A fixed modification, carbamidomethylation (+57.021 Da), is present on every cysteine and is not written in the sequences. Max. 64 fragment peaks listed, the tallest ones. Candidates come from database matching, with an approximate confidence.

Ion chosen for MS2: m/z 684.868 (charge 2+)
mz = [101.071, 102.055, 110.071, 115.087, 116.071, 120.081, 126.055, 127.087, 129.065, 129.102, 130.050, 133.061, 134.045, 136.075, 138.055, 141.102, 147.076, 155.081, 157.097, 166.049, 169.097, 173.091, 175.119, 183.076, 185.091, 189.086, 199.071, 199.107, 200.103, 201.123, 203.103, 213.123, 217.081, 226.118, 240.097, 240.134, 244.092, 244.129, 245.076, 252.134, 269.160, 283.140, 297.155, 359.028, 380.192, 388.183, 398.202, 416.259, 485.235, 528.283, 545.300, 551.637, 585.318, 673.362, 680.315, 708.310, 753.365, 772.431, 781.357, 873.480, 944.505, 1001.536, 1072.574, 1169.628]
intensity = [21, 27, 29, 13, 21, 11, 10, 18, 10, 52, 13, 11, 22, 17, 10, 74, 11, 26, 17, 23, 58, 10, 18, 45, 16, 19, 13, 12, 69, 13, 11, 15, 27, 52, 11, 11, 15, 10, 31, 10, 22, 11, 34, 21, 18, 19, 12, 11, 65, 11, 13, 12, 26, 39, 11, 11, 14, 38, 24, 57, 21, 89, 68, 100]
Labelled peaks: immonium Q (101.071) | immonium E (102.055) | int(AG) (129.065) | int(PA-CO) (141.102) | int(AT-H2O) (155.081) | int(PA) (169.097) | int(AT) (173.091) | y1+ (175.119) | b2-NH3+ (183.076) | b2+ (200.103) | int(TV) (201.123) | int(QP) (226.118) | a3+ (269.160) | b3+ (297.155) | int(PAGAT) (398.202) | y3+ (416.259) | int(VQEQ) (485.235) | y4-NH3+ (528.283) | y4+ (545.300) | y11++ (585.318) | y5+ (673.362) | y6+ (772.431) | y7+ (873.480) | y9+ (1001.536) | y10+ (1072.574) | y11+ (1169.628)
Call: AQPAGATVQEQLR [0.99]
Formula: C57H97N19O20
Explained intensity: 61%
Taxon: Homo sapiens
Observed mass: 1367.721 Da

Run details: Taxonomy: Homo sapiens. The sample: strain: EBV-transformed B-lymphoblastoid cell line; material: cells; medium: RPMI with 10% fetal calf serum; extract: HLA-DQ bound peptides, anti-DQ affinity purification and acid elution; method: nano-LC C18, Q Exactive data-dependent acquisition, positive mode. Fragmented using HCD.